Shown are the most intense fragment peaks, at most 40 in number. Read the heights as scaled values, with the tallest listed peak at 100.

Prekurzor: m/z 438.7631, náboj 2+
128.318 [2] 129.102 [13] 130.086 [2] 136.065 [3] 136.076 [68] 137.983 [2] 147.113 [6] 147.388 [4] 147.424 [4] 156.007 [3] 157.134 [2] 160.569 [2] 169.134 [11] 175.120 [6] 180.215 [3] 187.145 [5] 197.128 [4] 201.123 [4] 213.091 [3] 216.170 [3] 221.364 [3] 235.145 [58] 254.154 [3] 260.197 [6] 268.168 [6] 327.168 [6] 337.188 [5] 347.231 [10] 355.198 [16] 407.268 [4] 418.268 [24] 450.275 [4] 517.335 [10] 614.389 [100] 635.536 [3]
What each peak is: 147.113 y1 +K | 260.197 y2 +I | 347.231 y3 +S | 418.268 y4 +A | 517.335 y5 +V | 614.389 y6 +P | 129.102 y1-H2O | 130.086 y1-NH3 | 201.123 y4-NH3++ | 235.145 a2 | 169.134 int. VP-CO | 197.128 int. VP | 268.168 int. PVA | 355.198 int. PVAS | 136.076 imm. Y
Rank 1: YVPVASIK (confidence 99%)
Elemental formula: C42H69N9O11
Theoretical neutral mass: 875.5117 Da
Error: -0.0 ppm
Matched intensity: 83%
Cleavages seen: 6 of 7
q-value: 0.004
Measured neutral mass: 875.512 Da
Stretches of unproven order: Y1-V2

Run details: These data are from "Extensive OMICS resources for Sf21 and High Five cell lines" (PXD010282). The study's record names Spodoptera frugiperda and Trichoplusia ni. The sample: strain: High Five; material: cells; extract: tryptic peptides, high pH reversed-phase prefractionated; method: MaxQuant Andromeda peak list, HCD FTMS. Digest: trypsin. Where isotope peaks gave a fragment's charge, it was converted to its singly charged m/z.